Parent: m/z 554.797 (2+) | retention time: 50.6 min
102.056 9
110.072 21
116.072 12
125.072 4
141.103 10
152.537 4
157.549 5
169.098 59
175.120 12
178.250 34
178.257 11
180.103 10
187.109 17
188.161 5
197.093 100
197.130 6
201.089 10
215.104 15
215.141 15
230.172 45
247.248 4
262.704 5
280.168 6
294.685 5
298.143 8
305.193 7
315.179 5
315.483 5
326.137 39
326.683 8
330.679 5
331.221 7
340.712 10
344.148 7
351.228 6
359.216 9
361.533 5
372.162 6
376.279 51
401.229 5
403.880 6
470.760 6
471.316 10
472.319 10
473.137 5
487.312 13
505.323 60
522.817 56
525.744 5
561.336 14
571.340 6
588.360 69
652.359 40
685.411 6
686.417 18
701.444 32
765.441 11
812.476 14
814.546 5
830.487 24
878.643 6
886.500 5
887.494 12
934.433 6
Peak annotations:
376.279,y1+
505.323,y2+
652.359,y3+
765.441,y4+
215.104,b2+
344.148,b3+
487.312,y2-H2O+
588.360,y3-CH4SO+
701.444,y4-CH4SO+
830.487,y5-CH4SO+
197.093,b2-H2O+
326.137,b3-H2O+
116.072,a1+
187.109,a2+
102.056,immonium E
230.172,intact tag
Shortlist:
* (+42.01)-TAEIM(+15.99)EK(+229.16) (confidence 99%)
Modifications: acetylation on the N-terminus, oxidation on M5 and a TMT 6/10/11-plex tag on K7; Theoretical neutral mass: 1107.5685 Da; Share of listed intensity explained: 52%; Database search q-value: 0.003; Source protein: UPF0342 protein DSY1594 (DSY1594, Q24X59); Protein positions: 2-8; Organism: Desulfitobacterium hafniense; Measured neutral mass: 1107.579 Da

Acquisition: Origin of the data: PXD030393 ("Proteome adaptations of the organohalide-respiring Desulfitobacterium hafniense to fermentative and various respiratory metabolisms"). The biological source of the sample is Desulfitobacterium hafniense DCB-2. Sample details: strain: DCB-2; material: cells; extract: OFF-Gel peptide fraction; fraction: 02. Protein cleavage by trypsin. Recorded with HCD fragmentation (instrument: Orbitrap Fusion Lumos).